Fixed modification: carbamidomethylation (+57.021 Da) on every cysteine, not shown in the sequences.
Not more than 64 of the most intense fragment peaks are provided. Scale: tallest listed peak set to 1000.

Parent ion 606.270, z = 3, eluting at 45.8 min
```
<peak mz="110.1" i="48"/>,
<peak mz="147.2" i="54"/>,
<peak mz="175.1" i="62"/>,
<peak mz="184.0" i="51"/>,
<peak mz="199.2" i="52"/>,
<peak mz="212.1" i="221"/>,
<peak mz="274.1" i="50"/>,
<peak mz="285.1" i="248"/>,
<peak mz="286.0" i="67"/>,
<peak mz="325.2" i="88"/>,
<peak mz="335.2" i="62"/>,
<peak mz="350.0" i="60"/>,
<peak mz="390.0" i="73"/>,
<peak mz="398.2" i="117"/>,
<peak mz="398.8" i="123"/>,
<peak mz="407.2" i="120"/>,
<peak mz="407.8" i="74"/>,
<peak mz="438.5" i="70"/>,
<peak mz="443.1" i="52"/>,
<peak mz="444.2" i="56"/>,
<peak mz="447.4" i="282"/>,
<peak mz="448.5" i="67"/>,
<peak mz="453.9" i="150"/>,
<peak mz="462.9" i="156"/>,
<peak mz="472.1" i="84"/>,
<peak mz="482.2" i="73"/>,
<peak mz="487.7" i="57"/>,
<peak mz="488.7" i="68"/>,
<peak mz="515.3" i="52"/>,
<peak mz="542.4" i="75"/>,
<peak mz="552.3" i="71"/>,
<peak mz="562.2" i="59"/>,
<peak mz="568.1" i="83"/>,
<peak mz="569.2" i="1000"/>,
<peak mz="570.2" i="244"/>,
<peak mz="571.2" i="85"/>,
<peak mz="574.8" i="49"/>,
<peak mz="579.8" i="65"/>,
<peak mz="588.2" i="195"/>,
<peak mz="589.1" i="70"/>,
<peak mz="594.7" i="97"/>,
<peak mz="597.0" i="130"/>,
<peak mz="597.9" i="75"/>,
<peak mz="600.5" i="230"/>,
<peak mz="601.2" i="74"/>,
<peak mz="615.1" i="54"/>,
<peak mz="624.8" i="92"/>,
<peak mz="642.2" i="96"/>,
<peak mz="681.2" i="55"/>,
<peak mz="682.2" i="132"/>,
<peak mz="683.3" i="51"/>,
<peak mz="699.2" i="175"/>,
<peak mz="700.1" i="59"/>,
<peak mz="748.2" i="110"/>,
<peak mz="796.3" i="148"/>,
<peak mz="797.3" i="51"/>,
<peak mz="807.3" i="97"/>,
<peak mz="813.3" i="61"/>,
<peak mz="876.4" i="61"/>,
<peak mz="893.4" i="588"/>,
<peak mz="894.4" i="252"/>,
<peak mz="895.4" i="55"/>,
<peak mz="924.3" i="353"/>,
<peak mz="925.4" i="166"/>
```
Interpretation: DGTAHCGPQPNLPHCR
Estimated confidence: confident, 99%
Calculated monoisotopic mass: 1815.7893 Da; Matched intensity: 65%; Bonds covered: 11 of 15; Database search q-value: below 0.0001; Neutral mass: 1815.788 Da
Annotation:
immonium H 110.1
y1 175.1
b3 274.1
y4 2+ 285.1
y2 335.2
b8 2+ or y6 2+ 398.8
y7 2+ 447.4
b9 2+ 462.9
y3 472.1
b5 482.2
b11 2+ or y15 3+ 568.1
y4 569.2
y4 isotope 570.2
y10 2+ 588.2
prec-H2O 3+ 600.5
b12 2+ 624.8
b6 642.2
b7-H2O 681.2
y5 682.2
y5 isotope 683.3
b7 699.2
b7 isotope 700.1
y6 796.3
y6 isotope 797.3
y7-NH3 876.4
y7 893.4
y7 isotope 894.4
b9 924.3
b9 isotope 925.4

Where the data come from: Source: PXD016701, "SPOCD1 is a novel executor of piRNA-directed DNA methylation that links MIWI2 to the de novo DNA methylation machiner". The sample was prepared from Mus musculus. The sample: material: foetal testis; time: embryonic day 16.5; genotype: Spocd1 HA-tagged (Spocd1HA/+); treatment: benzonase; extract: anti-HA immunoprecipitation. Proteolysis: trypsin. Spectra from Orbitrap Fusion Lumos, fragmentation method HCD. The fragment scans are low resolution (about ±0.5 m/z).